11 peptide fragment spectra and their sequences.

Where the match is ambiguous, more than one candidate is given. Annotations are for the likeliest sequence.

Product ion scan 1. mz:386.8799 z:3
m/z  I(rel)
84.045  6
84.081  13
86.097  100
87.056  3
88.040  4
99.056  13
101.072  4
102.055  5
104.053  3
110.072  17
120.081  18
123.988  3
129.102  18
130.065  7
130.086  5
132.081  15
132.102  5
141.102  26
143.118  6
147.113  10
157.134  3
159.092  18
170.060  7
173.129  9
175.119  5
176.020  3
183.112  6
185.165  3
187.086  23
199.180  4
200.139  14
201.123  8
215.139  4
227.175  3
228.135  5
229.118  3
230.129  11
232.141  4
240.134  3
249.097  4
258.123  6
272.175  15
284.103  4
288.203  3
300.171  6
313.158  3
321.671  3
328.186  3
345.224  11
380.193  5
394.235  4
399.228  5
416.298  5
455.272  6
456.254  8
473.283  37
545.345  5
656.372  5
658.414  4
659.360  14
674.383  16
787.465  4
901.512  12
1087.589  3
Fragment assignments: [(147.113, "y1 +K"), (416.298, "y3 +LR"), (545.345, "y4 +E"), (674.383, "y5 +E"), (787.465, "y6 +L"), (394.235, "y6 2+"), (901.512, "y7 +N"), (1087.589, "y8 +W"), (258.123, "b2 +AW"), (129.102, "y1-H2O"), (130.086, "y1-NH3"), (200.139, "y3-NH3 2+"), (656.372, "y5-H2O"), (230.129, "a2"), (84.045, "Imm-E-H2O"), (84.081, "Imm-K-NH3"), (86.097, "Imm-L/I"), (87.056, "Imm-N"), (102.055, "Imm-E"), (159.092, "Imm-W")]
Leading candidate: AWNLEELRK (99%)
Calculated mass: 1157.6193 Da; Matched intensity: 44%; Bonds covered: 7 of 8; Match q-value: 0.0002; Source protein: Uncharacterized protein (NEMVEDRAFT_v1g140538, A7RTN2); Precursor neutral mass: 1157.618 Da

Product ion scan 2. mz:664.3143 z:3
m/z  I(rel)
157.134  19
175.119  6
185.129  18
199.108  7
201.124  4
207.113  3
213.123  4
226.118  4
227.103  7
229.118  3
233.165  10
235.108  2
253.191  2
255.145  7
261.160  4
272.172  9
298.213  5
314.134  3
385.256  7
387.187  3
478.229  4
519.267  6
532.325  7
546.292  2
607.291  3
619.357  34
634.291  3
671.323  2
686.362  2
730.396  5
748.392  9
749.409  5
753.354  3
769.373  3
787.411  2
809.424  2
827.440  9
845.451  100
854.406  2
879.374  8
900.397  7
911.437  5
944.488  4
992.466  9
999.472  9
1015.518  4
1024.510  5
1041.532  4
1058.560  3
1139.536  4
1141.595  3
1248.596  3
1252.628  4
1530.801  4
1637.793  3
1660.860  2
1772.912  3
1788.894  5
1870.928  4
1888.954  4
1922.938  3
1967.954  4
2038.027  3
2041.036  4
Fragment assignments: [(175.119, "y1 +R"), (519.267, "y4 +WSA"), (634.291, "y5 +D"), (879.374, "y7 +MN"), (992.466, "y8 +L"), (769.373, "b7"), (900.397, "b8 +M"), (999.472, "b9 +V")]
Leading candidate: AQDHIFGMVLMNDWSAR (90%)
Calculated mass: 1989.9189 Da; Matched intensity: 11%; Bonds covered: 7 of 16; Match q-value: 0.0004; Source protein: Fumarylacetoacetase (NEMVEDRAFT_v1g241460, A7RY01); Precursor neutral mass: 1989.921 Da

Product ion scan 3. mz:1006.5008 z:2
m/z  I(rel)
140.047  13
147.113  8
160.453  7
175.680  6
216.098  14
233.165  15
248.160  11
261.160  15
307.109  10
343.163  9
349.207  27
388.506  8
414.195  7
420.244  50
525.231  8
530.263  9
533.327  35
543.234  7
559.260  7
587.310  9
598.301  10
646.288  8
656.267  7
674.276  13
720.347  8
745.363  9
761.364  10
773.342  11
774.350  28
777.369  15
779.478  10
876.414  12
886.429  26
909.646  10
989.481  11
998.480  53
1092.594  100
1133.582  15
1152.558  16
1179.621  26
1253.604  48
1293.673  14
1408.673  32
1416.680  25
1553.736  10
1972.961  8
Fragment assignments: [(147.113, "y1 +K"), (248.160, "y2 +T"), (349.207, "y3 +T"), (420.244, "y4 +A"), (533.327, "y5 +I"), (1092.594, "y10"), (1179.621, "y11 +S"), (1293.673, "y12 +N"), (1408.673, "y13 +D"), (876.414, "y16 2+ +SQQ"), (261.160, "b2 +FL"), (233.165, "a2"), (216.098, "internal SQ")]
Leading candidate: FLSQQDNSPTDFVIATTK (99%)
Calculated mass: 2010.9898 Da; Matched intensity: 44%; Bonds covered: 10 of 17; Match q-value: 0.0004; Source protein: Vacuolar protein sorting-associated protein 33A (NEMVEDRAFT_v1g95934, A7RWL2); Precursor neutral mass: 2010.987 Da

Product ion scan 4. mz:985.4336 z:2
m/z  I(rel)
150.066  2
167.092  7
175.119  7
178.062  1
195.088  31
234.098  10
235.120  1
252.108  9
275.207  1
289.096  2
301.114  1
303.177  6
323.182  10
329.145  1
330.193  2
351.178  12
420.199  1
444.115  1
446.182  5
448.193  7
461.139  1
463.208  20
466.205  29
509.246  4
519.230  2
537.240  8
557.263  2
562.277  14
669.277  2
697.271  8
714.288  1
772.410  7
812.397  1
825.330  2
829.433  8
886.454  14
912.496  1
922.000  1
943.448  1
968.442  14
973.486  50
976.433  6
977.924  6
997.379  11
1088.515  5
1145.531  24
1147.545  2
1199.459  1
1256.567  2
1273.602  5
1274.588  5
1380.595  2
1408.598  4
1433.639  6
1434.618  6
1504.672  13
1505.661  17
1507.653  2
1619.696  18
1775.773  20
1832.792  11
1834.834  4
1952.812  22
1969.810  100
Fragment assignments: [(175.119, "y1 +R"), (303.177, "y2 +Q"), (463.208, "y3 +C(cam)"), (562.277, "y4 +V"), (772.410, "y6 +PI"), (829.433, "y7 +G"), (886.454, "y8 +G"), (973.486, "y9 +S"), (1088.515, "y10 +D"), (1145.531, "y11 +G"), (1273.602, "y12 +Q"), (1433.639, "y13 +C(cam)"), (1504.672, "y14 +A"), (1619.696, "y15 +D"), (1775.773, "y17 +GV"), (1832.792, "y18 +G"), (195.088, "b2 +HG"), (252.108, "b3 +G"), (351.178, "b4 +V"), (466.205, "b5 +D"), (537.240, "b6 +A"), (697.271, "b7 +C(cam)"), (825.330, "b8 +Q"), (997.379, "b10 +GD"), (1408.598, "b15"), (1507.653, "b16 +V"), (446.182, "y3-NH3"), (812.397, "y7-NH3"), (1256.567, "y12-NH3"), (234.098, "b3-H2O"), (448.193, "b5-H2O"), (519.230, "b6-H2O"), (167.092, "a2"), (323.182, "a4"), (509.246, "a6"), (669.277, "a7"), (1380.595, "a15"), (976.433, "precursor-H2O 2+"), (289.096, "internal C(cam)Q"), (301.114, "internal QGD"), (329.145, "internal GGVD")]
Leading candidate: HGGVDAC(cam)QGDSGGPIVC(cam)QR (99%)
Calculated mass: 1968.8530 Da; Matched intensity: 68%; Bonds covered: 17 of 18; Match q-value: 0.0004; Source protein: Peptidase S1 domain-containing protein (NEMVEDRAFT_v1g124911, A7SNJ9); Precursor neutral mass: 1968.853 Da

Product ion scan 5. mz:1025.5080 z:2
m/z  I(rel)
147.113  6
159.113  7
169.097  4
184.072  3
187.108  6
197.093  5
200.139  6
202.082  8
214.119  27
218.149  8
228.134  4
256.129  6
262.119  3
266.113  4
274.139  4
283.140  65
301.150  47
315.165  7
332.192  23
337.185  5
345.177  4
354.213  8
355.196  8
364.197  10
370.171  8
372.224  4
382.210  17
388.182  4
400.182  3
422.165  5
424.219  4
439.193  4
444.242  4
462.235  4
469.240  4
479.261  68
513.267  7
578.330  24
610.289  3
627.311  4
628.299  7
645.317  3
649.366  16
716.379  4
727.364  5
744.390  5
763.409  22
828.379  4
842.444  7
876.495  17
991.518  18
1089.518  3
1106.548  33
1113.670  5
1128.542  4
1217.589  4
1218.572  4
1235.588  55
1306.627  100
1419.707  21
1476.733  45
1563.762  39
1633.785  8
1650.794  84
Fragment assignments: [(147.113, "y1 +K"), (218.149, "y2 +A"), (332.192, "y3 +N"), (479.261, "y4 +F"), (578.330, "y5 +V"), (649.366, "y6 +A"), (763.409, "y7 +N"), (876.495, "y8 +L"), (991.518, "y9 +D"), (1106.548, "y10 +D"), (1235.588, "y11 +E"), (1306.627, "y12 +A"), (1419.707, "y13 +L"), (1476.733, "y14 +G"), (1563.762, "y15 +S"), (1650.794, "y16 +S"), (214.119, "b2 +VN"), (301.150, "b3 +S"), (744.390, "b8"), (200.139, "y2-H2O"), (315.165, "y3-NH3"), (462.235, "y4-NH3"), (1089.518, "y10-NH3"), (1217.589, "y11-H2O"), (1218.572, "y11-NH3"), (197.093, "b2-NH3"), (283.140, "b3-H2O"), (382.210, "b4-H2O"), (469.240, "b5-H2O"), (727.364, "b8-NH3"), (159.113, "internal SV-CO"), (169.097, "internal SV-H2O"), (184.072, "internal NS-H2O"), (187.108, "internal SV"), (202.082, "internal NS"), (228.134, "internal LN"), (256.129, "internal SVS-H2O"), (262.119, "internal FN"), (274.139, "internal SVS"), (345.177, "internal SSGL"), (388.182, "internal NSVS")]
Leading candidate: VNSVSSGLAEDDLNAVFNAK (99%)
Calculated mass: 2049.0015 Da; Matched intensity: 87%; Bonds covered: 18 of 19; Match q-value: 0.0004; Source protein: Citramalyl-CoA lyase, mitochondrial (NEMVEDRAFT_v1g179528, A7RLV7); Precursor neutral mass: 2049.001 Da

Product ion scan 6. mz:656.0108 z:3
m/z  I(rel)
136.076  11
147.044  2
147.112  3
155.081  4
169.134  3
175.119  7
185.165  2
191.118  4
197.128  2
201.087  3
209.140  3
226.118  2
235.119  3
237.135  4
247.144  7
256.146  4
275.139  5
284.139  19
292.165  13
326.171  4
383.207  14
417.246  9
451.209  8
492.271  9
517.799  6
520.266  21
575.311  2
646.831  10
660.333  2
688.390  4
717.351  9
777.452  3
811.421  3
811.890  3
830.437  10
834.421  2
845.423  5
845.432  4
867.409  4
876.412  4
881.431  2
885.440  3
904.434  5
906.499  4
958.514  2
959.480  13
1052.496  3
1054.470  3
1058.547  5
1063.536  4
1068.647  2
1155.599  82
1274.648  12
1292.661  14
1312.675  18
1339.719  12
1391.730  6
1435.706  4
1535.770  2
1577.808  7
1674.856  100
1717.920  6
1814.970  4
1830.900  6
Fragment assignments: [(175.119, "y1 +R"), (417.246, "y3 +IE"), (660.333, "y5 +QD"), (717.351, "y6 +G"), (830.437, "y7 +L"), (959.480, "y8 +E"), (1058.547, "y9 +V"), (1155.599, "y10 +P"), (1292.661, "y11 +H"), (646.831, "y11 2+"), (1391.730, "y12 +V"), (1577.808, "y13 +W"), (1674.856, "y14 +P"), (292.165, "b2 +YK"), (811.421, "b6"), (1274.648, "y11-H2O"), (275.139, "b2-NH3"), (169.134, "internal PV-CO"), (197.128, "internal PV"), (209.140, "internal VH-CO"), (235.119, "internal HP"), (237.135, "internal VH"), (256.146, "internal PW-CO"), (284.139, "internal PW"), (326.171, "internal PVE"), (383.207, "internal PWV"), (520.266, "internal PWVH"), (136.076, "Imm-Y")]
Leading candidate: YKPWVHPVELGQDIER (99%)
Calculated mass: 1965.0108 Da; Matched intensity: 71%; Bonds covered: 12 of 15; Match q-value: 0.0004; Source protein: Glutathione peroxidase (NEMVEDRAFT_v1g81388, A7RH42); Precursor neutral mass: 1965.011 Da

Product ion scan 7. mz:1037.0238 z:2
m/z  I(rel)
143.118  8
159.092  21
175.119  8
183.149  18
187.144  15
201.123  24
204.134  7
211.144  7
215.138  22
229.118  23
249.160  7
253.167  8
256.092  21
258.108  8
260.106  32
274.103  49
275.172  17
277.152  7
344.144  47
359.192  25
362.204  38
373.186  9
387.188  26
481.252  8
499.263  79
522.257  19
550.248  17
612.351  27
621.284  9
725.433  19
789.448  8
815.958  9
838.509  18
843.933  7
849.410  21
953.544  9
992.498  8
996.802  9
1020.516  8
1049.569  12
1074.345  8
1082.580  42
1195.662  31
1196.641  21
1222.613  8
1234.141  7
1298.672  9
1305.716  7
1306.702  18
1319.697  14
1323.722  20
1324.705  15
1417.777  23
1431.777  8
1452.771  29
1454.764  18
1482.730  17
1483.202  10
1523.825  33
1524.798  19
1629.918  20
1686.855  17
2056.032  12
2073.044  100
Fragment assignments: [(204.134, "y2 +GK"), (275.172, "y3 +A"), (362.204, "y4 +S"), (499.263, "y5 +H"), (612.351, "y6 +I"), (725.433, "y7 +L"), (838.509, "y8 +L"), (953.544, "y9 +D"), (1082.580, "y10 +E"), (1195.662, "y11 +L"), (1323.722, "y12 +Q"), (1452.771, "y13 +E"), (1523.825, "y14 +A"), (1686.855, "y15 +Y"), (843.933, "y15 2+"), (274.103, "b3 +ASD"), (387.188, "b4 +L"), (550.248, "b5 +Y"), (621.284, "b6 +A"), (481.252, "y5-H2O"), (1305.716, "y12-H2O"), (1306.702, "y12-NH3"), (992.498, "y18-H2O 2+"), (256.092, "b3-H2O"), (359.192, "a4"), (522.257, "a5"), (2073.044, "precursor"), (201.123, "internal DL-CO"), (229.118, "internal DL"), (249.160, "internal LY-CO"), (258.108, "internal EQ"), (277.152, "internal LY")]
Leading candidate: ASDLYAEQLEDLLIHSAGK (99%)
Calculated mass: 2072.0426 Da; Matched intensity: 62%; Bonds covered: 15 of 18; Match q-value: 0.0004; Source protein: Alanine--glyoxylate aminotransferase 2, mitochondrial (NEMVEDRAFT_v1g214753, A7SMZ4); Precursor neutral mass: 2072.033 Da

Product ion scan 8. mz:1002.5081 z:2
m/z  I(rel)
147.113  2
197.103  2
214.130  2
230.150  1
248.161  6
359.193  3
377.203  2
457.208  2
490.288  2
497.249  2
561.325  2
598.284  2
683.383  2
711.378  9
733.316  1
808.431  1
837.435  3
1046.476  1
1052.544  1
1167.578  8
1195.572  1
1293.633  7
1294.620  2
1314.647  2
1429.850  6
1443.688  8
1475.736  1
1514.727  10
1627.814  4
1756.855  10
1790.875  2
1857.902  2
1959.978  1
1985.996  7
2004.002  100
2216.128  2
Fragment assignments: [(147.113, "y1 +K"), (248.161, "y2 +T"), (377.203, "y3 +E"), (490.288, "y4 +L"), (561.325, "y5 +A"), (837.435, "y7 +FE"), (1293.633, "y11"), (1790.875, "y16"), (214.130, "b2 +GR"), (497.249, "b5 +PGE"), (711.378, "b7 +TL"), (808.431, "b8 +P"), (1052.544, "b10 +PF"), (1167.578, "b11 +D"), (1314.647, "b12 +F"), (1443.688, "b13 +E"), (1514.727, "b14 +A"), (1627.814, "b15 +L"), (1756.855, "b16 +E"), (1857.902, "b17 +T"), (230.150, "y2-H2O"), (359.193, "y3-H2O"), (197.103, "b2-NH3"), (683.383, "a7"), (2004.002, "precursor"), (457.208, "internal PPFD"), (733.316, "internal PPFDFE")]
Leading candidate: GRPGETLPPFDFEALETK (99%)
Calculated mass: 2003.0000 Da; Matched intensity: 89%; Bonds covered: 12 of 17; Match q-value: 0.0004; Precursor neutral mass: 2003.002 Da

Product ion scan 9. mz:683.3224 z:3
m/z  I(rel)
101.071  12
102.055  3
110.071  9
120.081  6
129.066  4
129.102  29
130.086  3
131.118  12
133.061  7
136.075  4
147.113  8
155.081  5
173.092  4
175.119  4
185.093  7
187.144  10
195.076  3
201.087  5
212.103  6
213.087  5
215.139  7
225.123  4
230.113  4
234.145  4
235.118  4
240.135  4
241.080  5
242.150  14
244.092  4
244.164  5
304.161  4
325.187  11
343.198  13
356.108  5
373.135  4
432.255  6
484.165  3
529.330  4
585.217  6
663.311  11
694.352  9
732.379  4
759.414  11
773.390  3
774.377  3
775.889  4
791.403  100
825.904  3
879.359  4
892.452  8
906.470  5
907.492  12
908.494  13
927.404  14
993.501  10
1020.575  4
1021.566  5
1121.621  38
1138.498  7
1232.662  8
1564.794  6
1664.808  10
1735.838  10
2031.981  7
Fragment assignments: [(147.113, "y1 +K"), (432.255, "y3 +RE"), (694.352, "y5 +FD"), (791.403, "y6 +P"), (892.452, "y7 +T"), (993.501, "y8 +T"), (732.379, "y12 2+"), (1564.794, "y13 +T"), (241.080, "b2 +(pyro)-QE"), (356.108, "b3 +D"), (484.165, "b4 +Q"), (585.217, "b5 +T"), (927.404, "b8 +DKV"), (129.102, "y1-H2O"), (130.086, "y1-NH3"), (773.390, "y6-H2O"), (774.377, "y6-NH3"), (1138.498, "b10-H2O"), (213.087, "a2"), (343.198, "internal DKV"), (373.135, "internal EDQ"), (101.071, "Imm-Q"), (102.055, "Imm-E"), (120.081, "Imm-F")]
Leading candidate: (pyro)-QEDQTDKVQTTPFDREK (99%)
Calculated mass: 2046.9494 Da; Matched intensity: 49%; Bonds covered: 11 of 16; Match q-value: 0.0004; Source protein: Tropomodulin (NEMVEDRAFT_v1g102755, A7S397); Precursor neutral mass: 2046.945 Da

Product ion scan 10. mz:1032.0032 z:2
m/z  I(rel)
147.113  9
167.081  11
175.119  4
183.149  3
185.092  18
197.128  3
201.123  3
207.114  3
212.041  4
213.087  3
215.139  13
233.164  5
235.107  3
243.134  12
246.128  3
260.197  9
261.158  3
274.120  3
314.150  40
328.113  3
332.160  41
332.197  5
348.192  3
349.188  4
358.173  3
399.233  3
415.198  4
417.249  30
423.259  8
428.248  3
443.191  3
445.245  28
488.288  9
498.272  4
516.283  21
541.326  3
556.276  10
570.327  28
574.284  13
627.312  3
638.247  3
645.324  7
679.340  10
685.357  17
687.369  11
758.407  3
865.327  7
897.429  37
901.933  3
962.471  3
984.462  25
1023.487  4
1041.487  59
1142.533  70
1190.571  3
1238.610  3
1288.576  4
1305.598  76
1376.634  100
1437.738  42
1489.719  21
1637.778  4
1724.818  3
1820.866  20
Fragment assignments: [(147.113, "y1 +K"), (260.197, "y2 +I"), (423.259, "y3 +Y"), (570.327, "y4 +F"), (685.357, "y5 +D"), (897.429, "y7 +PD"), (984.462, "y8 +S"), (1041.487, "y9 +G"), (1142.533, "y10 +T"), (1305.598, "y11 +Y"), (1376.634, "y12 +A"), (1489.719, "y13 +I"), (1820.866, "y16 +PSF"), (243.134, "b2 +LE"), (574.284, "b5 +PSF"), (687.369, "b6 +I"), (758.407, "b7 +A"), (1288.576, "y11-NH3"), (901.933, "y16-H2O 2+"), (556.276, "b5-H2O"), (215.139, "a2"), (1023.487, "precursor-NH3 2+"), (167.081, "internal PS-H2O"), (185.092, "internal PS"), (207.114, "internal SF-CO"), (213.087, "internal PD"), (233.164, "internal FI-CO"), (235.107, "internal SF"), (261.158, "internal FI"), (314.150, "internal PSF-H2O"), (328.113, "internal PDD"), (332.160, "internal PSF"), (332.197, "internal FIA"), (348.192, "internal SFI"), (445.245, "internal PSFI"), (516.283, "internal PSFIA"), (638.247, "internal PDDFY"), (679.340, "internal PSFIAY")]
Leading candidate: LEPSFIAYTGSPDDFYIK (99%)
Calculated mass: 2061.9935 Da; Matched intensity: 82%; Bonds covered: 13 of 17; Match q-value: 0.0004; Source protein: Protein disulfide-isomerase (NEMVEDRAFT_v1g218982, A7SXD7); Precursor neutral mass: 2061.992 Da

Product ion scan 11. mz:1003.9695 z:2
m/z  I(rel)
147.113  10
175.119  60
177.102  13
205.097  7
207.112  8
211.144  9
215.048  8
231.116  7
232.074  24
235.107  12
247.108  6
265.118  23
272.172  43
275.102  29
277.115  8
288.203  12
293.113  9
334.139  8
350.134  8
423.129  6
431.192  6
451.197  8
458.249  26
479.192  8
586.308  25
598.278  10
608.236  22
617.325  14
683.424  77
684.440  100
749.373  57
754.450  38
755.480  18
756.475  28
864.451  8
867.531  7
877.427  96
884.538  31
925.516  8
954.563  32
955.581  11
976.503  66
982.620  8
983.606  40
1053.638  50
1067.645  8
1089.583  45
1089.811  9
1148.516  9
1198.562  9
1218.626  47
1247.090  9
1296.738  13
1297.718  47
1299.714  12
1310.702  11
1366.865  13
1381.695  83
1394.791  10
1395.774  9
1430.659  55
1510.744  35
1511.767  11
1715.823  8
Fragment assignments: [(175.119, "y1 +R"), (272.172, "y2 +P"), (458.249, "y3 +W"), (586.308, "y4 +Q"), (749.373, "y5 +Y"), (877.427, "y6 +Q"), (976.503, "y7 +V"), (1089.583, "y8 +L"), (1218.626, "y9 +E"), (1381.695, "y10 +Y"), (1510.744, "y11 +E"), (293.113, "b2 +EY"), (350.134, "b3 +G"), (275.102, "b2-H2O"), (479.192, "b4-H2O"), (608.236, "b5-H2O"), (265.118, "a2"), (177.102, "internal GF-CO"), (205.097, "internal GF"), (334.139, "internal GFE")]
Leading candidate: EYGFEYELVQYQWPR (99%)
Calculated mass: 2005.9210 Da; Matched intensity: 46%; Bonds covered: 13 of 14; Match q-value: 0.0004; Precursor neutral mass: 2005.924 Da

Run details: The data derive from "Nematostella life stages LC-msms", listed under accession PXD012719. Sample origin: Nematostella vectensis. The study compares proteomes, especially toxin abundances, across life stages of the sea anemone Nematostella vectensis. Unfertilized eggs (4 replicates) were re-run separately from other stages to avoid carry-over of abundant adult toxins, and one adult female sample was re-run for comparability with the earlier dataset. Digested with trypsin. Data acquired on Q Exactive. Note that fragments of known charge are reported as if singly charged.